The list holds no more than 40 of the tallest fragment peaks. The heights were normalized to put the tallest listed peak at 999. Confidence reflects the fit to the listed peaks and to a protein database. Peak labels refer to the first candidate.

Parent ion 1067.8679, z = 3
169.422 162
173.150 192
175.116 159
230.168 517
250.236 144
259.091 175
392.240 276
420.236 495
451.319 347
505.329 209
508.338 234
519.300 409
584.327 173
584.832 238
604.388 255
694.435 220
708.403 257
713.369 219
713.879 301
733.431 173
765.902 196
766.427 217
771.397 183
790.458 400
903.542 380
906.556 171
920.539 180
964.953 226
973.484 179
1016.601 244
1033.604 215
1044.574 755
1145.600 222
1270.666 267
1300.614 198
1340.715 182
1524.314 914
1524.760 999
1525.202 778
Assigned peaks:
y1: 175.116
b1: 392.240
b2: 505.329
y8++: 584.327
y8++ iso1: 584.832
b3: 604.388
y10++: 713.369
b4: 733.431
b5: 790.458
b6: 903.542
Possible peptides:
  [TMTpro]-SIVEGIIEEEEEDEEGSESISK[TMTpro]R	90%
Modified residues: a TMTpro tag on the N-terminus and a TMTpro tag on K22; Elemental formula: C122[13C]14H223N29[15N]4O54; Theoretical neutral mass: 3200.6069 Da; Error: -7.8 ppm; Intensity explained: 21%; Protein match: Protein phosphatase methylesterase 1 (PPME1, Q9Y570)

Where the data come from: Species listed for the study: Homo sapiens and Bos taurus. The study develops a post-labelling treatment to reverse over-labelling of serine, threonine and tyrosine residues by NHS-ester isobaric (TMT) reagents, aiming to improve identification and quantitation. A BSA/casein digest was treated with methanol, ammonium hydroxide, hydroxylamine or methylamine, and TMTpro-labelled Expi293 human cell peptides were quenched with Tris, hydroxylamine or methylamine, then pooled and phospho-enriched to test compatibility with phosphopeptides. Experimental condition: strain: Expi293; material: cell line tryptic peptides; treatment: Tris quench. Protease for the digest: trypsin. Recorded with HCD fragmentation (instrument: Orbitrap Ascend).